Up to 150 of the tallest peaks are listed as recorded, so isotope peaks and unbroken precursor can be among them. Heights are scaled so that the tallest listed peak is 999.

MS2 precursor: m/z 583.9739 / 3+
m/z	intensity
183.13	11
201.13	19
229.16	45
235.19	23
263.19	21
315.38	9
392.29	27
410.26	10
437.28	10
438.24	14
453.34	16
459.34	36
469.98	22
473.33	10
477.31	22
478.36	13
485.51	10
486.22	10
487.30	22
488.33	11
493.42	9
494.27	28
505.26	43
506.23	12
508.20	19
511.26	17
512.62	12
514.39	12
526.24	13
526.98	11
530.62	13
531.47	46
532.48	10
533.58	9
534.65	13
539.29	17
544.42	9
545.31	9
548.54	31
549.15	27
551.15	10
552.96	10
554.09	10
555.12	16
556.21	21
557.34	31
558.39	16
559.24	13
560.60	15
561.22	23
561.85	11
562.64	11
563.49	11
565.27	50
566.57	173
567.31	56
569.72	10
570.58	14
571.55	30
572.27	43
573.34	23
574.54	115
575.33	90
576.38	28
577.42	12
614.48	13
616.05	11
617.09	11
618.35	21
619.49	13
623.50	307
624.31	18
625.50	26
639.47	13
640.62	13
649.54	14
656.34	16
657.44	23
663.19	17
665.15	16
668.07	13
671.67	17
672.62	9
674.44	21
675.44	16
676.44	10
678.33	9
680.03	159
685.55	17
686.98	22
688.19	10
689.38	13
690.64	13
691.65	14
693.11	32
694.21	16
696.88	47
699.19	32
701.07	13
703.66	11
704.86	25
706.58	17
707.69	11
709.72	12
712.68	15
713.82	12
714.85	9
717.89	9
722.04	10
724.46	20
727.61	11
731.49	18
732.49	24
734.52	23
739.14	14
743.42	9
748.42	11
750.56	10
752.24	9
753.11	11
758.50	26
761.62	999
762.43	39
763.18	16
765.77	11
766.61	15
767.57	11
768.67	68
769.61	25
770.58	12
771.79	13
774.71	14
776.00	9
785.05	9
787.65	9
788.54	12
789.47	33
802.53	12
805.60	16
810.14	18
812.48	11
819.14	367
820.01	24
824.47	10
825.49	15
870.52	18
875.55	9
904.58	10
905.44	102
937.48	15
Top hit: IDYILAWSTEGKPEK, very strong, 99%
Mods: none
Calculated monoisotopic mass: 1748.8985 Da
Explained intensity: 47%
Cleavages seen: 7 of 14
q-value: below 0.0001
Observed mass: 1748.900 Da
Ions assigned: {"229.16": "b_2", "392.29": "b_3", "487.30": "b_4-H2O", "505.26": "b_4", "506.23": "b_4 13C", "531.47": "y_9++", "566.57": "y_10++", "618.35": "b_5", "623.50": "y_11++", "625.50": "b_11++", "680.03": "y_12++", "761.62": "y_13++", "819.14": "y_14++"}

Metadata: The biological material was derived from Magallana gigas. Recorded for this sample: material: gill mitochondria; extract: phosphoprotein-enriched mitochondrial proteins. Protein cleavage by trypsin. Fragment m/z values are accurate only to about 0.5.